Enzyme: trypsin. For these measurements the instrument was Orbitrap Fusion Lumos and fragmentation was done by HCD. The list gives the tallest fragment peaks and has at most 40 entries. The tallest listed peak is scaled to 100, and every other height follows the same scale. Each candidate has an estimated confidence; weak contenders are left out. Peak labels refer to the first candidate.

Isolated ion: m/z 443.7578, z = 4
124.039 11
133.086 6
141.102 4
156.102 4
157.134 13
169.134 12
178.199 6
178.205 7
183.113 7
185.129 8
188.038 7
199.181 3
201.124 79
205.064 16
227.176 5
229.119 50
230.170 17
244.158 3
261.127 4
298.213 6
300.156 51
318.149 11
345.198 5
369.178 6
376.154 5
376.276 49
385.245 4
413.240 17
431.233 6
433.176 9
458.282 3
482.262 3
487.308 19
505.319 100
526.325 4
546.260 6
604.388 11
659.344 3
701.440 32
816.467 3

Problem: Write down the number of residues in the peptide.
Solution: 14 amino acid residues.

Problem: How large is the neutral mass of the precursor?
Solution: 1771.002 Da = 4 × (m/z − 1.00728).

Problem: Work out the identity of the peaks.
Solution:
mz,ion
157.134,int(LA-CO)
185.129,int(LA)
199.181,int(IL-CO)
201.124,a2
205.064,int(GM[Oxidation])
227.176,int(IL)
229.119,b2
230.170,tag ion
244.158,y2-H2O²⁺
261.127,int(M[Oxidation]L)
298.213,int(LAI)
300.156,b3
318.149,int(LGM[Oxidation])
376.154,int(M[Oxidation]LD)
376.276,y1
385.245,a4
413.240,b4
431.233,int(LLGM[Oxidation])
433.176,int(GM[Oxidation]LD)
487.308,y2-H2O
505.319,y2
526.325,b5
604.388,y3
701.440,y4
816.467,y5

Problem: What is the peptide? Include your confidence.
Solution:
1. DLAILLGM[Oxidation]LDPVEK[TMT6plex], firm, 99%

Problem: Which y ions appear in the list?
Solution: y1, y2, y3, y4 and y5.

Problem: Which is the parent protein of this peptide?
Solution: Peroxiredoxin-6 (Prdx6, O08709), residues 109 to 122.